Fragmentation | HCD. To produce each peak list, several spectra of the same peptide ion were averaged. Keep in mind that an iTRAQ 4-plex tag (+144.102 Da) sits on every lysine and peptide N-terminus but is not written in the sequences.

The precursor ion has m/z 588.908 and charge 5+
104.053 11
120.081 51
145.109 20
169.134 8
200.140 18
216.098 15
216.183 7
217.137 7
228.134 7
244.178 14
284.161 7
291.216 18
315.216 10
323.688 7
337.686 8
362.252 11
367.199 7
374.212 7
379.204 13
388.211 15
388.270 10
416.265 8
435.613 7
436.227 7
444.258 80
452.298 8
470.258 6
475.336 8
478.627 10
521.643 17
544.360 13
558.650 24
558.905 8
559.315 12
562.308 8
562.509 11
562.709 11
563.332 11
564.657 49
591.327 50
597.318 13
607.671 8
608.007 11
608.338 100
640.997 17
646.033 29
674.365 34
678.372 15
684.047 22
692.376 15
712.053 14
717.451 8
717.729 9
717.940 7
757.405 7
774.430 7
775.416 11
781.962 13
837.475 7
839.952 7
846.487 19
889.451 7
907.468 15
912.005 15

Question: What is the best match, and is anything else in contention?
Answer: VAEFTTNLMEEEEKSKS(+79.97)LAK [strong, 85%]; alternatively VAEFTTNLMEEEEKS(+79.97)KSLAK [very weak, 15%]

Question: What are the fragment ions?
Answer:
y1+ 291.216
y2+ 362.252
y3+ 475.336
y11+++ 597.318
y12+++ 640.997
b1+ 244.178
b2+ 315.216
b3+ 444.258
b4+ 591.327
b5+ 692.376
b7+ 907.468
y4-H3PO4+ 544.360
y6-H3PO4++ 452.298
y10-H3PO4++ 781.962
y11-H3PO4++ 846.487
y12-H3PO4++ 912.005
b5-H2O+ 674.365
b6-H2O+ 775.416
b7-H2O+ 889.451
a1+ 216.183
a3+ 416.265
a4+ 563.332
NL-CO internal 200.140
TN internal 216.098
NL internal 228.134
imm. M 104.053
imm. F 120.081
intact tag 145.109

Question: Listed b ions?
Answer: b1, b2, b3, b4, b5 and b7.

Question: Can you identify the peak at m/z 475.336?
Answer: The peak at m/z 475.336 is the ion y3+, which here means the last 3 residues (LAK), charge 1+.

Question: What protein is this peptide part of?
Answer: Myosin-9 (Myh9, Q8VDD5), residues 1001 to 1020.

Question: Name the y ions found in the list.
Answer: y1, y2, y3, y11 and y12.